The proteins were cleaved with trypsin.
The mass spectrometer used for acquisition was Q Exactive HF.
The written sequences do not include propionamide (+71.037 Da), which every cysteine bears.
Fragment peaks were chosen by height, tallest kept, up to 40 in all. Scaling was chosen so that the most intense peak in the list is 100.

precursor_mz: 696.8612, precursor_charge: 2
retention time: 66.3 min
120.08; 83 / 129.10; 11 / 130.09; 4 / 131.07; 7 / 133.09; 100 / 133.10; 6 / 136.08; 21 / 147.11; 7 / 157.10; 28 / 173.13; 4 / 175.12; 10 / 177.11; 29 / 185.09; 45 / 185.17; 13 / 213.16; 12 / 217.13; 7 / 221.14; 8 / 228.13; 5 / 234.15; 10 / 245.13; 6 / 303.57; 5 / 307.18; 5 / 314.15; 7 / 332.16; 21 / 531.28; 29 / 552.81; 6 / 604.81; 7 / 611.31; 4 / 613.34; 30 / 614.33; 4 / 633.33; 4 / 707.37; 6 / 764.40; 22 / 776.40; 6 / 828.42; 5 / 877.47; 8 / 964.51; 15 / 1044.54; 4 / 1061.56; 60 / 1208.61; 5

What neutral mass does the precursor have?
Mass (neutral) 1391.708 Da, computed as (m/z − 1.00728) × 2.

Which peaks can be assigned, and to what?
[(147.11, "y1"), (234.15, "y2"), (707.37, "y6"), (764.40, "y7"), (877.47, "y8"), (964.51, "y9"), (1061.56, "y10"), (531.28, "y10++"), (1208.61, "y11"), (604.81, "y11++"), (185.09, "b2"), (332.16, "b3"), (129.10, "y1-H2O"), (130.09, "y1-NH3"), (1044.54, "y10-NH3"), (314.15, "b3-H2O"), (611.31, "b6-H2O"), (157.10, "a2"), (217.13, "int(PF-CO)"), (245.13, "int(PF)"), (120.08, "immonium F"), (136.08, "immonium Y")]

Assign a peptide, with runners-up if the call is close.
SPFPSLGPYNVSK
Confidence: 99%

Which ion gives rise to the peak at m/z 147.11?
m/z 147.11 is assigned as y1, that is, the last residue (K), charge 1+.

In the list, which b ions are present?
b2 and b3.

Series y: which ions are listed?
y1, y2, y6, y7, y8, y9, y10 and y11.

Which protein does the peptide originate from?
Dehydrogenase/reductase SDR family member 4 (DHRS4, Q8SPU8), residues 175 to 187.